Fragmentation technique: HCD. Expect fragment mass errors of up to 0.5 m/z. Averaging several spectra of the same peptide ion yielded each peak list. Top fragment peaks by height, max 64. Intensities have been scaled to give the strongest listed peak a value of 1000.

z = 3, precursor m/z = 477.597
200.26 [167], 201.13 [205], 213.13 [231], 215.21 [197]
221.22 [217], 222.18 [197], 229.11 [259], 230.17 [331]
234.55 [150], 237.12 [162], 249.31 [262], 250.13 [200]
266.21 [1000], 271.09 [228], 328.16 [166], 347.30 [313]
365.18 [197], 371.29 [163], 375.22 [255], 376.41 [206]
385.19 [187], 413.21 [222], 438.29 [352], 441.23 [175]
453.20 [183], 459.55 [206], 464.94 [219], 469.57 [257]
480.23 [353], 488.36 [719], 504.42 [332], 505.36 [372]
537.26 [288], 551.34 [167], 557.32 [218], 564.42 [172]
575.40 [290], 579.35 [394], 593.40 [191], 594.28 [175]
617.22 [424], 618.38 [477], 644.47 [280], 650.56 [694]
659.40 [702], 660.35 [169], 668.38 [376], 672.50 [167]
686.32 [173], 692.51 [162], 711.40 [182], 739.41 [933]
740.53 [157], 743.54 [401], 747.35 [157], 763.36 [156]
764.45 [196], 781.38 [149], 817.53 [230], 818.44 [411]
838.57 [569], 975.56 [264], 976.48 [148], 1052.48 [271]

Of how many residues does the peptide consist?
The peptide has 13 residues.

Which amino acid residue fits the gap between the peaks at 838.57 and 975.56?
The residue mass of histidine (H) is 137.06, which matches the gap of 136.99.

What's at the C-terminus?
The residue is lysine (K).

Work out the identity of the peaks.
266.21 y2 +L(+6.02)K, 438.29 y4 +GD, 537.26 y5 +V, 668.38 y6 +M, 739.41 y7 +A, 838.57 y8 +V, 975.56 y9 +H, 488.36 y9++, 659.40 y12++ +DNL, 229.11 b2 +LD, 593.40 b5 +NLH, 692.51 b6 +V, 763.36 b7 +A, 201.13 a2, 740.53 y7 iso1, 976.48 y9 iso1

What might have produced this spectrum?
LDNLHVAMVGDL(+6.02)K - very strong, 99%

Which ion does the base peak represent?
Peak m/z 266.21 -> y2: the last 2 residues (LK), charge 1+.

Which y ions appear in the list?
y2, y4, y5, y6, y7, y8, y9 and y12.

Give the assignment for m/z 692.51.
It is b6 at m/z 692.51: the first 6 residues (LDNLHV), charge 1+.

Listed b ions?
b2, b5, b6 and b7.